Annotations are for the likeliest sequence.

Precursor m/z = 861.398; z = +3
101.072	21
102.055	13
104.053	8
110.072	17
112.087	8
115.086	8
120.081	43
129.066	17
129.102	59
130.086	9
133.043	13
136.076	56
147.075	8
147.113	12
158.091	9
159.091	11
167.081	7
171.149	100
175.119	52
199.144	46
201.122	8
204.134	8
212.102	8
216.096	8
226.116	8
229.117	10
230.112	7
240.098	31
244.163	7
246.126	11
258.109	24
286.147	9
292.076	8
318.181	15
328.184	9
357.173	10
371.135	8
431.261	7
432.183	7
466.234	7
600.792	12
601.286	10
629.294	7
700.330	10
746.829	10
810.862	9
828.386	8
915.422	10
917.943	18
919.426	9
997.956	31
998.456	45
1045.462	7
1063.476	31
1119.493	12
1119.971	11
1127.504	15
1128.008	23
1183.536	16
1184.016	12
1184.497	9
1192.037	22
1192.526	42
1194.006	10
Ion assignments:
y(1)+	175.119
y(3)+	466.234
y(4)+	629.294
y(5)+	700.330
y(6)+	828.386
y(7)+	915.422
y(9)++	600.792
y(12)++	810.862
y(14)++	917.943
y(15)++	997.956
y(16)++	1063.476
y(17)++	1127.504
y(18)++	1192.037
b(2)+	199.144
b(3)+	328.184
y(1)-NH3+	158.091
y(2)-NH3+	286.147
y(9)-NH3+	1183.536
a(2)+	171.149
int VE-CO	201.122
int TQ-H2O	212.102
int SQ	216.096
int VE	229.117
int TQ	230.112
int EQ-H2O	240.098
int EQ	258.109
int MC(+57.02)	292.076
Q immonium	101.072
E immonium	102.055
M immonium	104.053
R-NH3 immonium	112.087
C(cam) immonium	133.043
Y immonium	136.076
y(15)++ 13C	998.456
y(17)++ 13C	1128.008
Suggested sequence: VVEQMC(+57.02)ITQYERESQAYYQR selected as M+1
Match confidence: 0.90
Elemental formula: C110H169N31O37S2
Calculated monoisotopic mass: 2580.1737 Da
Intensity explained: 64%
Backbone bonds with an ion: 13 of 19
Source protein: Major prion protein (PRNP, P04156)
Position in protein: 209-228
Taxon: Homo sapiens

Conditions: The sample was taken from Homo sapiens. Sample details: material: peripheral blood mononuclear cells; treatment: inflammatory stimulation plus dexamethasone; extract: nuclear proteins; method: Q Exactive LC-MS/MS. Proteins were subjected to digestion with trypsin. Precursor fragmentation: HCD.